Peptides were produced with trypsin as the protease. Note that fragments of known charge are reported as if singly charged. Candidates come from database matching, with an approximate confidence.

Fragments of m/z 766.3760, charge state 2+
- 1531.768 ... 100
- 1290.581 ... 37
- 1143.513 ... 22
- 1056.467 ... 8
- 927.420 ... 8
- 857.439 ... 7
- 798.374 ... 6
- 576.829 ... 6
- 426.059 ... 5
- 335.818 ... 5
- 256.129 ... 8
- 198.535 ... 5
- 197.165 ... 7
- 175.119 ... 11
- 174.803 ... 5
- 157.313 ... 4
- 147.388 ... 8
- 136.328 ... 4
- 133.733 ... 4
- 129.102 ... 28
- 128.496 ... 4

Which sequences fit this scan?
KIFSEETLYMDR
Posterior probability: 99%

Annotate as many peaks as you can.
175.119 y1, 798.374 y6, 927.420 y7, 1056.467 y8, 1143.513 y9, 1290.581 y10

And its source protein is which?
RNA polymerase II-associated factor 1 homolog (LOC118270956, A0A2H1V6L8, Spodoptera frugiperda), residues 159 to 170 (other genes whose proteins hold it: 1).